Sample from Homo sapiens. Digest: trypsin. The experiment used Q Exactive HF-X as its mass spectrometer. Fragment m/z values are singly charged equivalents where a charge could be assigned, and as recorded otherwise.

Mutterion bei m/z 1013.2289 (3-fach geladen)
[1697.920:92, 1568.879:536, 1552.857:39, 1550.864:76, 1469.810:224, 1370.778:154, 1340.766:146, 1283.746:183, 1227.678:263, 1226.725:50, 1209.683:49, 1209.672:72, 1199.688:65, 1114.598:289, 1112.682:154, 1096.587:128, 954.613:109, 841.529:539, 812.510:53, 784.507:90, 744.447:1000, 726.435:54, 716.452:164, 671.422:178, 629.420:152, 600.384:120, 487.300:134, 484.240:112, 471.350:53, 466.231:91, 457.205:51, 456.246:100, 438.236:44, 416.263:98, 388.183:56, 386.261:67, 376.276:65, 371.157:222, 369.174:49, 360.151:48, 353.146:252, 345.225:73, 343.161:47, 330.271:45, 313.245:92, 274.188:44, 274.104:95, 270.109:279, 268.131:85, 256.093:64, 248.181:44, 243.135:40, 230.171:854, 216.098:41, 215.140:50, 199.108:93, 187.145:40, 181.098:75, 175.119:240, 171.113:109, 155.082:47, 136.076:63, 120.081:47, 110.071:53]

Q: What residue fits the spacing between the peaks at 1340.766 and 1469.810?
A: A difference of 129.044 is observed; it matches glutamate (E), residue mass 129.043.

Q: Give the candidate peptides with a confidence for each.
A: DGTLK[+229.1629]PGDTIIEPTSGNTGIGLALAAAVR
Reliability: confident

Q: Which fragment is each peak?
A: 155.082 is PG internal, 171.113 is GI internal, 175.119 is y1, 181.098 is PT-H2O internal, 187.145 is TL-CO internal, 199.108 is PT internal, 215.140 is TL internal, 216.098 is NT internal, 230.171 is intact tag, 243.135 is IE internal, 256.093 is b3-H2O, 270.109 is PGD internal, 274.104 is b3, 274.188 is y2, 343.161 is PTSG internal, 345.225 is y3, 360.151 is TSGN internal, 369.174 is b4-H2O, 371.157 is PGDT internal, 416.263 is y4, 457.205 is PTSGN internal, 471.350 is LK[+229.1629] internal, 484.240 is PGDTI internal, 487.300 is y5, 600.384 is y6, 629.420 is GTLK[+229.1629] internal, 671.422 is y7, 716.452 is a5, 726.435 is b5-H2O, 744.447 is b5, 784.507 is y8, 841.529 is y9, 954.613 is y10, 1096.587 is b9-H2O, 1112.682 is y12, 1114.598 is b9, 1199.688 is a10, 1209.672 is b10-H2O, 1226.725 is y13, 1227.678 is b10, 1283.746 is y14, 1340.766 is b11, 1370.778 is y15, 1469.810 is b12, 1550.864 is y17-H2O, 1568.879 is y17, 1697.920 is y18

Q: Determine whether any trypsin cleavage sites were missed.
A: None were missed.

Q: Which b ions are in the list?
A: b3, b5, b9, b10, b11 and b12.

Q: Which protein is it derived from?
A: Cystathionine beta-synthase (CBS, P35520), residues 133 to 161.

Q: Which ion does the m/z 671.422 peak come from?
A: Peak at m/z 671.422, assigned y7: the last 7 residues (ALAAAVR), charge 1+.